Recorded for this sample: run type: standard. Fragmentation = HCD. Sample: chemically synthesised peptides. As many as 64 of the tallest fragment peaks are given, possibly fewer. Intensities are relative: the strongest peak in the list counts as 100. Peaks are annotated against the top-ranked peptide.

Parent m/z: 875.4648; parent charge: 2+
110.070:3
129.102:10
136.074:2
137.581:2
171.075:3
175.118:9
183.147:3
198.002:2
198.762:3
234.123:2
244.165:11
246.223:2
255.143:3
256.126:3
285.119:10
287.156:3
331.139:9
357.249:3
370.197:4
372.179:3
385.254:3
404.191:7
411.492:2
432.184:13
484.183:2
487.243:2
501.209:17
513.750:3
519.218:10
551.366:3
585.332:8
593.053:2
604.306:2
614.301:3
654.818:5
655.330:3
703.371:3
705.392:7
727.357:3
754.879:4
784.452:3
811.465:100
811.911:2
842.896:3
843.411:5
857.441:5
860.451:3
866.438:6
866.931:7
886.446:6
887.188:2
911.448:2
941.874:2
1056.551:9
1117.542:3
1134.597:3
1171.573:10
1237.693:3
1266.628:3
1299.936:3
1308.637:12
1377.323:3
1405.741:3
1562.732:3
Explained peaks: 175.118 -> y_1 +R, 385.254 -> y_3 +LP, 585.332 -> y_5 +AE, 886.446 -> y_7 +WD, 1056.551 -> y_9 +GI, 1171.573 -> y_10 +D, 1308.637 -> y_11 +H, 654.818 -> y_11^2+, 754.879 -> y_13^2+ +TV, 255.143 -> y_2-17, 110.070 -> imm. H
First choice: KITVHDGIWDAELPR - 0.99
Modifications: none
Molecular formula: C79H124N22O23
Cleavages seen: 8 of 14
Neutral mass: 1748.915 Da
Order not fixed by the main ion series: K1-I2, T3-V4, G7-I8, W9-D10, A11-E12, L13-P14